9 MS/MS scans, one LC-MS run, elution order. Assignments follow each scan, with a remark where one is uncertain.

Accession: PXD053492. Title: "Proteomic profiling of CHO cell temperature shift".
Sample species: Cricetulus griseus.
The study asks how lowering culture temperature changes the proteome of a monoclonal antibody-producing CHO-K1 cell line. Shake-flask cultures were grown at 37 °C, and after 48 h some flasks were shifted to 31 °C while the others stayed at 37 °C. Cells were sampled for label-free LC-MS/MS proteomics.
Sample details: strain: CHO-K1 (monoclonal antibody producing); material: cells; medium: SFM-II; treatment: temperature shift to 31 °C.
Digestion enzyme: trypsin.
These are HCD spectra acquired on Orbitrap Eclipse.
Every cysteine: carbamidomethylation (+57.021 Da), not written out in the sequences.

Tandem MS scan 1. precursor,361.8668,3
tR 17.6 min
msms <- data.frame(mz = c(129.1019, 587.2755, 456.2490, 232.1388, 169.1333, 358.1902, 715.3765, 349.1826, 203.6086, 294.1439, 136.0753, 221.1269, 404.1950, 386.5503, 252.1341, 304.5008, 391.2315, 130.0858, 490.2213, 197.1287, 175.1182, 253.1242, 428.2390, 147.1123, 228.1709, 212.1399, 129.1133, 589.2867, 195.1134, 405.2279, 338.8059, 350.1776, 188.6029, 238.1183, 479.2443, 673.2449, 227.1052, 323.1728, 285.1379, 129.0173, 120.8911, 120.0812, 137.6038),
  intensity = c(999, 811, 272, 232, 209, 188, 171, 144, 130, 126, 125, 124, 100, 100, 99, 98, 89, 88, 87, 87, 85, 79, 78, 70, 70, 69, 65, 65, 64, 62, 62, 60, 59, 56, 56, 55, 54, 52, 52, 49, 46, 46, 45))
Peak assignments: b2++ = 129.10, R immonium = 129.11, y1 = 175.12, y2 = 232.14, y7++ = 350.18
ID: KKQPASPDGR
Reliability: tentative, 45%
Alternatives: -

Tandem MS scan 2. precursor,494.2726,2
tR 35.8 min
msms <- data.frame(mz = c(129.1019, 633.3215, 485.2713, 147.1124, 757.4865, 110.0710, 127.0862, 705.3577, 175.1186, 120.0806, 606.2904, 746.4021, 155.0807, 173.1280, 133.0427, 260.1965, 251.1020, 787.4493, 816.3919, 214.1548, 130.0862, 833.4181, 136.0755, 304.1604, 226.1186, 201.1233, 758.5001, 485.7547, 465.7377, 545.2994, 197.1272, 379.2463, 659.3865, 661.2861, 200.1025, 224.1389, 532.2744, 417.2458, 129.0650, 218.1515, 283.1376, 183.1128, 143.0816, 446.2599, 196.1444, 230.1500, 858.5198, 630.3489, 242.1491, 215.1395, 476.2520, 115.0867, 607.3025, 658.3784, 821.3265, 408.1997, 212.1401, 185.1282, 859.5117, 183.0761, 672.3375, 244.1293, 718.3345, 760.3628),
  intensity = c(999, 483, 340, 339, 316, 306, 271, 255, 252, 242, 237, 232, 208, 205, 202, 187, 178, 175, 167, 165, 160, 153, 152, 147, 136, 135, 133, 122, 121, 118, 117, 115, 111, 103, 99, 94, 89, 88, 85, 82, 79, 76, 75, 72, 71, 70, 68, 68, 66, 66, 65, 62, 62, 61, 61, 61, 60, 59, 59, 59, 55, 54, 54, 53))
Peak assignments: y1-H2O = 129.10, y1-NH3 = 130.09, y1 = 147.11, y2-NH3 = 201.12, a2 = 214.15, y2 = 218.15, b2-H2O = 224.14, b2 = 242.15, y4 = 417.25, precursor-H2O++ = 485.27, precursor-NH3++ = 485.75, y5 = 532.27, y6 = 633.32, y7 = 746.40
ID: QLITDAQAK
Reliability: good, 95%
Alternatives: -
Probable second peptide in the scan: GPQVCGELK (2+, m/z 494.25): b2 = 155.08, y2 = 260.20, b3 = 283.14, y4 = 446.26, y5 = 606.29, y6 = 705.36, y7 = 833.42

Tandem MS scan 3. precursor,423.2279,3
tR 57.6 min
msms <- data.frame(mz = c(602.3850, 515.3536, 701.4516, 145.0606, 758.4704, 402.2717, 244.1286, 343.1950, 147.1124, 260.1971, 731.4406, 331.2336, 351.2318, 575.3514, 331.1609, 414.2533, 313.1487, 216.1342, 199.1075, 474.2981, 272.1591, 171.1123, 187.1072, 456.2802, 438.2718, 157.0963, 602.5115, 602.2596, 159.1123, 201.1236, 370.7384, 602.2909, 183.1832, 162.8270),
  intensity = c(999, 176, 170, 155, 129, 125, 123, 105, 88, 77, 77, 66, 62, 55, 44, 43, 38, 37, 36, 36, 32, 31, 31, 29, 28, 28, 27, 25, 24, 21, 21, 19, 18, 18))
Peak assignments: none made
ID: no reliable match
A peptide near this m/z would explain some peaks: SGVSLAALK (2+, m/z 423.26): b2 = 145.06, y1 = 147.11, b3 = 244.13, y2 = 260.20, b4 = 331.16, y3 = 331.23, y4 = 402.27, y5 = 515.35, y6 = 602.39, y7 = 701.45

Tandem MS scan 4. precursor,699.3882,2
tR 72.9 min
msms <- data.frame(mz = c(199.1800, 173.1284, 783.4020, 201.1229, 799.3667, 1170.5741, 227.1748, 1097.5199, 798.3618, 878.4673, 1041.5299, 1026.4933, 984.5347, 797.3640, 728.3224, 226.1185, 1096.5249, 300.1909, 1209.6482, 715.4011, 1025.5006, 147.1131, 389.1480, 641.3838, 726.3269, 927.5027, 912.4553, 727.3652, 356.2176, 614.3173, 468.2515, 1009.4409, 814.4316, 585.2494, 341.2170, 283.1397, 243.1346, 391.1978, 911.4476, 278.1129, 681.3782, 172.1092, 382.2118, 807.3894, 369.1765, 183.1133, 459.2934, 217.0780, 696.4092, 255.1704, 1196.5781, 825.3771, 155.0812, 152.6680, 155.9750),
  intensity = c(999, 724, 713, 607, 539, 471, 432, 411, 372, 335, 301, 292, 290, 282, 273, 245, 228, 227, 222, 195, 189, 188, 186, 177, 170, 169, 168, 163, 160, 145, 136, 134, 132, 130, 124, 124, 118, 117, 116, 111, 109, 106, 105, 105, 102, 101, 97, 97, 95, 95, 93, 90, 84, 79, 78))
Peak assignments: none made
ID: no peptide assigned

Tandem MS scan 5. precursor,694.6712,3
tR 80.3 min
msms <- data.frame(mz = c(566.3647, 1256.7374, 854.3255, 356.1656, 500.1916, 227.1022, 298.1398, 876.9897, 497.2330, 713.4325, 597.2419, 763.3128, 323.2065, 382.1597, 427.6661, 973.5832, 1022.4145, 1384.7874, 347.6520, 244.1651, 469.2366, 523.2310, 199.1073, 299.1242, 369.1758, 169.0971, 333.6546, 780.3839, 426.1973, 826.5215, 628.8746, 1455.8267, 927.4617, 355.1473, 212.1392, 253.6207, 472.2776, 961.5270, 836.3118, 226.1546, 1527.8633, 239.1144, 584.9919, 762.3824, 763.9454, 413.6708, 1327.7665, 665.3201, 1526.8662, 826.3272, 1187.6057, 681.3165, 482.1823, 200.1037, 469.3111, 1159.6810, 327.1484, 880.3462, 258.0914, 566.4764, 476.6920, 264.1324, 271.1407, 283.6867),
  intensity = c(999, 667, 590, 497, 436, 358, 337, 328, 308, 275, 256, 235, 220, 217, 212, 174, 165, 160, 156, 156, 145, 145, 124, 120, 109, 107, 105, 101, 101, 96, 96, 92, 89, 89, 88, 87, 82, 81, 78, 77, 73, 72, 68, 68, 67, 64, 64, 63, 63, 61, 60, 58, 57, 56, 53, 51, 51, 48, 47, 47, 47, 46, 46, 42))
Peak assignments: none made
ID: no confident match

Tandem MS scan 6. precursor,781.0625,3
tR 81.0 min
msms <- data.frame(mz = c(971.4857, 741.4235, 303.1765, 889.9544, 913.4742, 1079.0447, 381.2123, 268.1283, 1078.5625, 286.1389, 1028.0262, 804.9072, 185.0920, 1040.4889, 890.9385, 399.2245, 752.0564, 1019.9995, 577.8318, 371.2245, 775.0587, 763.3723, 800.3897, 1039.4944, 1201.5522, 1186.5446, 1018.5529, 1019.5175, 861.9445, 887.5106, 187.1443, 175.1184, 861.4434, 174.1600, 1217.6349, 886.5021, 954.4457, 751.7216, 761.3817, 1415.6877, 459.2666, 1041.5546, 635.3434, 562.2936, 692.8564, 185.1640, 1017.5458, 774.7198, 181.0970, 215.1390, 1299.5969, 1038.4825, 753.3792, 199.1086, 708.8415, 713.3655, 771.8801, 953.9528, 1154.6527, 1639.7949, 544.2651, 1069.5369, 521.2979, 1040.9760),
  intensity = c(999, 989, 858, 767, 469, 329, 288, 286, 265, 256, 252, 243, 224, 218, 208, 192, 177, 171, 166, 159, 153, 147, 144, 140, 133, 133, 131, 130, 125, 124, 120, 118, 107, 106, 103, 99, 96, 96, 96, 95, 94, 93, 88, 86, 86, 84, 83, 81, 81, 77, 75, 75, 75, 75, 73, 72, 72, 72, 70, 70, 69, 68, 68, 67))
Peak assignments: none made
ID: not identified

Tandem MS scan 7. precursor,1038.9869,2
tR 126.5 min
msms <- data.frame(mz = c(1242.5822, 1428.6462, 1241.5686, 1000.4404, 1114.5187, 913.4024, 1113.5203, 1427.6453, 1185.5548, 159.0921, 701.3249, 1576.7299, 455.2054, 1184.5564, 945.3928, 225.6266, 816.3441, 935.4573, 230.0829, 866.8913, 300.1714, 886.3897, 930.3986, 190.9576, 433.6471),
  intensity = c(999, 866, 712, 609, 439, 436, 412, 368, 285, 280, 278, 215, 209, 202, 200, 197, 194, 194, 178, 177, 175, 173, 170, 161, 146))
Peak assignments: none made
ID: no peptide assigned

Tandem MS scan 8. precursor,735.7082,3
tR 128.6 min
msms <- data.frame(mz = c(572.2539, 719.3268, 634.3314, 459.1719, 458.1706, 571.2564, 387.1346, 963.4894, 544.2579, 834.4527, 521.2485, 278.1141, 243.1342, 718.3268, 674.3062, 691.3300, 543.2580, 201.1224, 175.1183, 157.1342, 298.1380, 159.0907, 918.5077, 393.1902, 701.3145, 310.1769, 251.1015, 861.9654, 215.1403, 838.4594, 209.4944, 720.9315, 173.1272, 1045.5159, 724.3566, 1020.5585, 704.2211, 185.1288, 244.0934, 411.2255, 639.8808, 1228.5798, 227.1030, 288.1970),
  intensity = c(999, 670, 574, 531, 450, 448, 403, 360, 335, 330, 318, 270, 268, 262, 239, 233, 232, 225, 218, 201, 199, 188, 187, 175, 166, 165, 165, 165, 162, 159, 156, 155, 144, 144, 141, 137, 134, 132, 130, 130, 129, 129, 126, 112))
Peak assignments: a2 = 157.13, y1 = 175.12, b2 = 185.13, y3 = 393.19, y4 = 521.25, y5 = 634.33, y7 = 834.45, y8 = 963.49
ID: AIAQSQSVQESLESLLQSMR
Reliability: good, 90%
Alternatives: -

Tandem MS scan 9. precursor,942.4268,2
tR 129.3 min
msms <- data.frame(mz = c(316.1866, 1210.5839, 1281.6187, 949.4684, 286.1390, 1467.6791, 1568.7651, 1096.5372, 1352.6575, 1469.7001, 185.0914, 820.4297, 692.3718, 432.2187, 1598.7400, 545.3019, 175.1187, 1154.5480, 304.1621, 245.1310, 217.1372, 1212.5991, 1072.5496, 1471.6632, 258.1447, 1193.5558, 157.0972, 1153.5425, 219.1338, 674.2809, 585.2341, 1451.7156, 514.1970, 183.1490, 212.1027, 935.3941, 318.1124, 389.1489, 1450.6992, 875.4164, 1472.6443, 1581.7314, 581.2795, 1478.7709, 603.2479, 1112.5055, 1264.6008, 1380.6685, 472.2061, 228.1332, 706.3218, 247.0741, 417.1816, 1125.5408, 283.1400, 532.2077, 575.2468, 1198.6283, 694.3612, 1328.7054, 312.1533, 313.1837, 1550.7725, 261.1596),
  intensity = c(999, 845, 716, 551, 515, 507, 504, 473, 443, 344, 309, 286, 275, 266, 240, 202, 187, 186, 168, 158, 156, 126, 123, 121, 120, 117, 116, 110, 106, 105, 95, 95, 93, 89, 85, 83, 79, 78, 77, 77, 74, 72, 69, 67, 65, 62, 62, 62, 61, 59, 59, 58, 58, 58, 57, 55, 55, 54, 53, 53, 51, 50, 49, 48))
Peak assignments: none made
ID: no confident match